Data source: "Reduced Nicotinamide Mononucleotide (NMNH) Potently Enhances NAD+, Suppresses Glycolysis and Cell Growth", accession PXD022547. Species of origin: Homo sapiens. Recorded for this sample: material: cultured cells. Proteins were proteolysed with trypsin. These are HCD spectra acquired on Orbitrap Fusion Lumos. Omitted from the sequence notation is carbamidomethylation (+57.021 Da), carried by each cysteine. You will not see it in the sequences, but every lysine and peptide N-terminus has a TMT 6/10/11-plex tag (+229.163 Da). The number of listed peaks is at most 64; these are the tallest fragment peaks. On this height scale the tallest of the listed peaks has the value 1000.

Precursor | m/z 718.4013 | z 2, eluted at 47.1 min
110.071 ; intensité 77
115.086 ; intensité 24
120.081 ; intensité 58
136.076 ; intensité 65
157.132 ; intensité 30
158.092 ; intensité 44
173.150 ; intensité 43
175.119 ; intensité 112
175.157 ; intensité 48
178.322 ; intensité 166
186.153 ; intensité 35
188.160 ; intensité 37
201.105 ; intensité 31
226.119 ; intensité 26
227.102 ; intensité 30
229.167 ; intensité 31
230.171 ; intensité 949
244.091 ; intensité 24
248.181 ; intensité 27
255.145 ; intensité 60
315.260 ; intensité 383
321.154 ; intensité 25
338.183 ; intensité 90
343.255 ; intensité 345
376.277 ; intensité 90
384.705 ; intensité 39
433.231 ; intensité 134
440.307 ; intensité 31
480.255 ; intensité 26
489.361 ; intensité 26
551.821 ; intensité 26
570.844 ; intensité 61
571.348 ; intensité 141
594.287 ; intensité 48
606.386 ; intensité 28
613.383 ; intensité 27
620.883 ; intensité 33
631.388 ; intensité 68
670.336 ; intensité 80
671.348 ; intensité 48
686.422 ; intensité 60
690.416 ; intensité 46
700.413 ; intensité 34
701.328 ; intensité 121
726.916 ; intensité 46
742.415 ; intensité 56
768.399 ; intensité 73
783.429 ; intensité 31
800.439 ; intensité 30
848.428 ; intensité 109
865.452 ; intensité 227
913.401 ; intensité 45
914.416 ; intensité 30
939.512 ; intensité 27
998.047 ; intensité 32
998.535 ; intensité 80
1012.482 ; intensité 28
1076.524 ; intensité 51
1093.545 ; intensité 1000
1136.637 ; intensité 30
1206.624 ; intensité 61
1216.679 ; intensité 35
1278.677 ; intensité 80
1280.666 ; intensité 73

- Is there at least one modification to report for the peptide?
  No, none.

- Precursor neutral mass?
  Neutral mass: 1434.788 Da; formula: (m/z − 1.00728) × 2.

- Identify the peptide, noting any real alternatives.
  IPMPPSSPQPR, probability 99%

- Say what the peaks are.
  158.092 -> y1-NH3; 175.119 -> y1; 226.119 -> internal-PQ; 230.171 -> tag ion; 255.145 -> y2-NH3; 315.260 -> a1; 343.255 -> b1; 384.705 -> y7++; 433.231 -> y8++; 440.307 -> b2; 480.255 -> y4-NH3; 571.348 -> b3; 594.287 -> internal-PPSSPQ; 671.348 -> y6; 768.399 -> y7; 848.428 -> y8-NH3; 865.452 -> y8; 939.512 -> b7; 1076.524 -> y10-NH3; 1093.545 -> y10

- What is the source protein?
  RelA-associated inhibitor (PPP1R13L, Q8WUF5), residues 352 to 362.

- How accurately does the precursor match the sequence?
  The mass error is +1.7 ppm, as the calculated m/z is 718.4001.

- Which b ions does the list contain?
  b1, b2, b3 and b7.

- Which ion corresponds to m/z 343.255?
  At m/z 343.255: b1, corresponding to the first residue (I), charge 1+.